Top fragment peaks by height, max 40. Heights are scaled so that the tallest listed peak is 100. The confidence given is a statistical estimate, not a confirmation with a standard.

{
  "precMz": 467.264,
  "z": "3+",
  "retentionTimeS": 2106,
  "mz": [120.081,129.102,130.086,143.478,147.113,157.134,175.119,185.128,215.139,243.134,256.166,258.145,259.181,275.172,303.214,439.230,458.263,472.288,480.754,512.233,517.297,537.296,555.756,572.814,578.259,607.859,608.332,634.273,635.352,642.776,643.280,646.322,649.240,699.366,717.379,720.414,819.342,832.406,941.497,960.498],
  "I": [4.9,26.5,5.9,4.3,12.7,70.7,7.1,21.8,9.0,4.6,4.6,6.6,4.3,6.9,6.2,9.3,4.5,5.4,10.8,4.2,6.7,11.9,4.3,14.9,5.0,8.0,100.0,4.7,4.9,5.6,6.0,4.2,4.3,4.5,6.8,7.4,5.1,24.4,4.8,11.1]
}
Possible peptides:
  AIAALKDAELEQK (0.99)
Modified residues: none
Elemental formula: C61H106N16O21
Theoretical neutral mass: 1398.7718 Da
Bond coverage: 9 of 12
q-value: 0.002
Protein's organism: Caenorhabditis elegans
Specificity: one end was not made by the enzyme
Order taken from the database: A1-I2, A8-E9, L10-E11
Peak assignments: 147.113 y1 +K | 275.172 y2 +Q | 517.297 y4 +LE | 717.379 y6 +AE | 832.406 y7 +D | 960.498 y8 +K | 480.754 y8(2+) | 537.296 y9(2+) +L | 572.814 y10(2+) +A | 608.332 y11(2+) +A | 185.128 b2 +AI | 256.166 b3 +A | 129.102 y1-18 | 130.086 y1-17 | 258.145 y2-17 | 699.366 y6-18 | 157.134 a2 | 215.139 int. EL-28 | 243.134 int. EL

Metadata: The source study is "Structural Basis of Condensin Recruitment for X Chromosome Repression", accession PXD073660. This one is from Caenorhabditis elegans. Sample details: treatment: BS3 cross-linking; dose: 0.5 mM BS3; extract: in-gel trypsin digest of cross-linked bands. Protease for the digest: trypsin. The mass spectrometer was Orbitrap Ascend.